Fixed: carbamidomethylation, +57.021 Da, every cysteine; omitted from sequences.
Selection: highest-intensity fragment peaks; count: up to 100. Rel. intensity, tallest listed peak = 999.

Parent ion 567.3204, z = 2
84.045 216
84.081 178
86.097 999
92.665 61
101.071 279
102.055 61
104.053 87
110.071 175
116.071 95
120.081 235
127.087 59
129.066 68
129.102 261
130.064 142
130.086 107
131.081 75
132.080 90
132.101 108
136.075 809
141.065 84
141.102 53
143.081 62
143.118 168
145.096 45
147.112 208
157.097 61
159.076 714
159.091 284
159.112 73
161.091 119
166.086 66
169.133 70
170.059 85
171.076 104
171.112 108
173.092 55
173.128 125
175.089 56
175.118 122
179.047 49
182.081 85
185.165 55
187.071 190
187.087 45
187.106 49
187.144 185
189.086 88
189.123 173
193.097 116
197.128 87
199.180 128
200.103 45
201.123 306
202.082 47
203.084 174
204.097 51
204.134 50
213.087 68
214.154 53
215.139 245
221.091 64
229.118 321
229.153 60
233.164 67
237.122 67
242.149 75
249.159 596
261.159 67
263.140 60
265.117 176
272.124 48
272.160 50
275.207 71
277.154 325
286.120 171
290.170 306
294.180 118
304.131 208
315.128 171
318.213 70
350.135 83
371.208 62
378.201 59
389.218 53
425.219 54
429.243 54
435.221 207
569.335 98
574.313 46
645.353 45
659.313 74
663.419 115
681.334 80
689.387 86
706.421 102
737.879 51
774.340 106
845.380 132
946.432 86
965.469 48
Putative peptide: DAQIFIQK[+43.0058]K (low); alternatively DAQLFIQK[+43.0058]K (very low)
Leucine and isoleucine cannot be told apart here.
Precursor neutral mass: 1132.626 Da
Fragment annotation, assuming the first: 84.05 is imm(Q-NH3), 84.08 is imm(K-NH3), 86.10 is imm(L/I), 101.07 is imm(Q), 120.08 is imm(F), 129.10 is y1-H2O, 130.09 is y1-NH3, 147.11 is y1, 159.08 is a2, 187.07 is b2, 315.13 is b3, 318.21 is y2, 389.22 is int(QIF), 429.24 is y3-NH3, 689.39 is y5-NH3, 706.42 is y5

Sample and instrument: Sample origin: Homo sapiens. Cleaved with trypsin. Fragment spectra were generated by HCD and measured on Q Exactive.